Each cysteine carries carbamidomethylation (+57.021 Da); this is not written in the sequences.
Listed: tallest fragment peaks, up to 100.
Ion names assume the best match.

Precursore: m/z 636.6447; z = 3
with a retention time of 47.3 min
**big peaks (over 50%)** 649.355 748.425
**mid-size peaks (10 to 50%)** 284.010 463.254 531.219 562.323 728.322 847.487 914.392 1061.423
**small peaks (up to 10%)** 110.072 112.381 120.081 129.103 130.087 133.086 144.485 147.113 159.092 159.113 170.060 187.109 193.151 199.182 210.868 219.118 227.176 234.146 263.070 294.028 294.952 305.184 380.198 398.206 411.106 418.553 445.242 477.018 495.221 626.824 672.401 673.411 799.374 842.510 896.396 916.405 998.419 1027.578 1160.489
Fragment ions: y1-H2O = 129.103; y1-NH3 = 130.087; y1 = 147.113; imm(W) = 159.092; int VS-CO = 159.113; int VS = 187.109; y2 = 234.146; int DM(ox) = 263.070; y3 = 305.184; y5-H2O = 445.242; y5 = 463.254; y6 = 562.323; y7 = 649.355; b6 = 728.322; y8 = 748.425; b7 = 799.374; y9 = 847.487; b8 = 914.392; b9 = 1061.423; b10 = 1160.489
Possible identities:
- WPLDTDADM(ox)VVSVGTASK (99%)
Chemical formula: C82H130N20O30S | Species: Homo sapiens | Neutral mass: 1906.912 Da

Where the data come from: The sample comes from Homo sapiens. The proteins underwent trypsin digestion. The method of fragmentation was HCD.